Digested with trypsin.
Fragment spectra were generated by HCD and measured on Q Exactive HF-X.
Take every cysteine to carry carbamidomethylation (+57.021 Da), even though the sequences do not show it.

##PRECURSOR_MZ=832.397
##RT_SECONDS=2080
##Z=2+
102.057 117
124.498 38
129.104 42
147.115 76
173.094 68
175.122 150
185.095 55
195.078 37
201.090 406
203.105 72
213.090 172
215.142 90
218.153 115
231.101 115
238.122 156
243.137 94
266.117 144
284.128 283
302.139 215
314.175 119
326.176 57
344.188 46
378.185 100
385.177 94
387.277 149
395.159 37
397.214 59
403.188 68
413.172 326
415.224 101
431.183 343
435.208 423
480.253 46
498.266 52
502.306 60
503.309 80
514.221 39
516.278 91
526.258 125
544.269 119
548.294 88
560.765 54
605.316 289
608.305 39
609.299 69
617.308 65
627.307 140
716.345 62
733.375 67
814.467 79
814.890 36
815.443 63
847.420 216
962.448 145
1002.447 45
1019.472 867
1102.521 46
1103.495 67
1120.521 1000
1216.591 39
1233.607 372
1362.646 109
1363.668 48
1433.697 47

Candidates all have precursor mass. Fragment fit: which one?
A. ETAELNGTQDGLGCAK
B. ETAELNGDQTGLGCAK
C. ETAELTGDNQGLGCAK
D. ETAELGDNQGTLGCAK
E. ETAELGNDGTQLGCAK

C, sequence ETAELTGDNQGLGCAK.

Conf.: very high
Marked peaks: 102.057 = a1 | 129.104 = y1-H2O | 147.115 = y1 | 173.094 = internal TA | 201.090 = internal AE | 203.105 = a2 | 213.090 = b2-H2O | 215.142 = internal LT | 218.153 = y2 | 231.101 = b2 | 243.137 = internal EL | 284.128 = b3-H2O | 302.139 = b3 | 314.175 = internal AEL | 326.176 = internal ELT-H2O | 344.188 = internal ELT | 378.185 = y3 | 403.188 = a4 | 413.172 = b4-H2O | 415.224 = internal TAEL | 431.183 = b4 | 435.208 = y4 | 526.258 = b5-H2O | 544.269 = b5 | 548.294 = y5 | 560.765 = y11^2+ | 605.316 = y6 | 608.305 = y12-H2O^2+ | 617.308 = y12^2+ | 627.307 = b6-H2O | 716.345 = y7-NH3 | 733.375 = y7 | 847.420 = y8 | 962.448 = y9 | 1002.447 = y10-NH3 | 1019.472 = y10 | 1103.495 = y11-NH3 | 1120.521 = y11 | 1216.591 = y12-NH3 | 1233.607 = y12 | 1362.646 = y13 | 1433.697 = y14